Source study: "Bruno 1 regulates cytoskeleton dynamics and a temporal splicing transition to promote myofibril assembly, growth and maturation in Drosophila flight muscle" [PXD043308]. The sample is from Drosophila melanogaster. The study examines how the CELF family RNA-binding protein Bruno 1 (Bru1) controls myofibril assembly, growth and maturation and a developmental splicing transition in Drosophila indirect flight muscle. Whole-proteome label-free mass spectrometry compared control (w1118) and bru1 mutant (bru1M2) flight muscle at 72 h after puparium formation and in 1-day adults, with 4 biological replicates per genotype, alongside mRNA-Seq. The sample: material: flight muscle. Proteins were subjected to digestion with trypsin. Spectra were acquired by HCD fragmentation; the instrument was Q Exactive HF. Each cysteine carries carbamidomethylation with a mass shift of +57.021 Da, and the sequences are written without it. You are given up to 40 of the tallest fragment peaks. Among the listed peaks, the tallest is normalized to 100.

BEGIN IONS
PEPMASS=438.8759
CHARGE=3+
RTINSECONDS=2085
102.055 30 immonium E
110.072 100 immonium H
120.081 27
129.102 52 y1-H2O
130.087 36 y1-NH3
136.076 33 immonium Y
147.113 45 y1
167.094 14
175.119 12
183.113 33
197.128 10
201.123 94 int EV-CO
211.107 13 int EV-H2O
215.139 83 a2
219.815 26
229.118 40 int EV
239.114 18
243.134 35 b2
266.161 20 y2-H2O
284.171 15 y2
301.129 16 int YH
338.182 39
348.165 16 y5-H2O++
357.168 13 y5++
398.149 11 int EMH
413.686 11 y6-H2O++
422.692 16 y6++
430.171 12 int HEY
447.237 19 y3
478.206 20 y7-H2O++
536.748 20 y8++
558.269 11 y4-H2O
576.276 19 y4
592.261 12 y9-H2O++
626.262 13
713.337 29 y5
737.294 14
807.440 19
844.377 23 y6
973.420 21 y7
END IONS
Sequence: LEVEMHEYHK (prob. 0.99)
PTMs: none; Theoretical neutral mass: 1313.6074 Da; Matched intensity: 79%; Bonds covered: 8 of 9; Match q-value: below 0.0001; Protein: IP12282p (CG13657, Q9VBT4); Species: Drosophila melanogaster; Precursor neutral mass: 1313.606 Da; Residues whose order the peaks leave open: L1-E2